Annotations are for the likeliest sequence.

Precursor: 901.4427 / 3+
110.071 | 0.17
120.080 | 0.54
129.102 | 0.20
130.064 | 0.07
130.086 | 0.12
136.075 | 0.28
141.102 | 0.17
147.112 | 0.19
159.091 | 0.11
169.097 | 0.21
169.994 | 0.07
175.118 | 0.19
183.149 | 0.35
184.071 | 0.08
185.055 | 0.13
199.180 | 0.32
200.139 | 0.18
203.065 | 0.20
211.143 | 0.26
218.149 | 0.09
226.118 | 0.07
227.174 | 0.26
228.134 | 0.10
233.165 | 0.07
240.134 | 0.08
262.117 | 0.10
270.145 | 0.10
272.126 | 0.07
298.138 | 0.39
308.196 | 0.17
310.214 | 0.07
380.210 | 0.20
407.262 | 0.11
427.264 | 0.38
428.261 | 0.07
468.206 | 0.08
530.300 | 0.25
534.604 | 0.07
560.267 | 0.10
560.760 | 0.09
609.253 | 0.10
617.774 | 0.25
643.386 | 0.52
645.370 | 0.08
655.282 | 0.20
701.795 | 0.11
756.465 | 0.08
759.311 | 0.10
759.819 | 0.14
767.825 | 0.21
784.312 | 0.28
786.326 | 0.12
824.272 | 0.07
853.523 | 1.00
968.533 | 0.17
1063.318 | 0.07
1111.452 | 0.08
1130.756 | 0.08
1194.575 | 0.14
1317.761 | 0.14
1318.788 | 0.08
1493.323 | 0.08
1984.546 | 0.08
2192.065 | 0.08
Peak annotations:
175.118	y1
530.300	y4
643.386	y5
756.465	y6
853.523	y7
427.264	y7^2
203.065	b2
185.055	b2-H2O
298.138	b3-H2O
308.196	LPP internal
407.262	PPIV internal
645.370	PPIVTH internal
110.071	immonium H
Possible peptides:
1) DSLPPIVTHNMNDDANDPILNQIR, probability 90%
Mods: none | Chemical formula: C114H184N34O40S | Monoisotopic mass: 2701.3130 Da | Mass error: -2.5 ppm | Cleavages seen: 6 of 23 | Protein match: Glycogen [starch] synthase (DASC09_047170, A0AAV5QR77) | Protein positions: 423-446

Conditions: The sample is from Saccharomycopsis capsularis. Recorded for this sample: strain: CBS 5064; material: cells; treatment: sporulation conditions; medium: YM agar; time: 24 days at 25 °C. Cleavage enzyme: trypsin. MS2 spectra: HCD, acquired on Q Exactive.